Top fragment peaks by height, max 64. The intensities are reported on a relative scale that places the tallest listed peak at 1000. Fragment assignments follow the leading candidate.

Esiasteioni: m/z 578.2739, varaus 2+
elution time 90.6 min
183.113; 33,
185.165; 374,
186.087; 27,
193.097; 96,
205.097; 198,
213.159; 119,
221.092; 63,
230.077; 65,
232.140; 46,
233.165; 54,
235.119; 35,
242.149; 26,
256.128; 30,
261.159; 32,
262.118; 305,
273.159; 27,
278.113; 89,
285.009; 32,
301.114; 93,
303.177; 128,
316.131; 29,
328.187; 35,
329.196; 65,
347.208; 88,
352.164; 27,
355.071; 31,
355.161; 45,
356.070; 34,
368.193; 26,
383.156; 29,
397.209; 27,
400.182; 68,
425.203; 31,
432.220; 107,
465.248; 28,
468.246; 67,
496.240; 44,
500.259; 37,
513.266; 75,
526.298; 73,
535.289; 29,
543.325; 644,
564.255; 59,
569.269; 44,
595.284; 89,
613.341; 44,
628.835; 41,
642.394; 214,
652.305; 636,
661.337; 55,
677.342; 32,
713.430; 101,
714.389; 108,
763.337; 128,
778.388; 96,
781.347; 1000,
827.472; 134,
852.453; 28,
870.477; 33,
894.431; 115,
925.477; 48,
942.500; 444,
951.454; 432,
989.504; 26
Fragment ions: int GY-CO (193.097), b2 (205.097), int GY (221.092), y2 (232.140), b3 (262.118), y3 (303.177), y4 (432.220), parent-H2O 2+ (569.269), y5 (595.284), y6 (652.305), y7-H2O (763.337), y7 (781.347), y8 (894.431), y9 (951.454)
Sequence: GFGIEGYEAGR - high, 99%
PTMs: none; Chemical formula: C51H74N14O17; Theoretical neutral mass: 1154.5356 Da; Error: -2.1 ppm; Intensity explained: 46%; Organism: Chlorobaculum tepidum; Precursor neutral mass: 1154.533 Da; Order taken from the database: G1-F2, G10-R11
Likely also present: LVDNAVPSALR/2 at m/z 577.83, with b2 (213.159), b3 (328.187), b5 (513.266), y5 (543.325), y6 (642.394), y7 (713.430), y8 (827.472), y9 (942.500)

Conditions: The sample was taken from Chlorobaculum tepidum TLS. Sample details: material: whole cell lysate; time: 40 hours post incubation. Peptides were generated by digestion with trypsin. Fragmentation was carried out by HCD.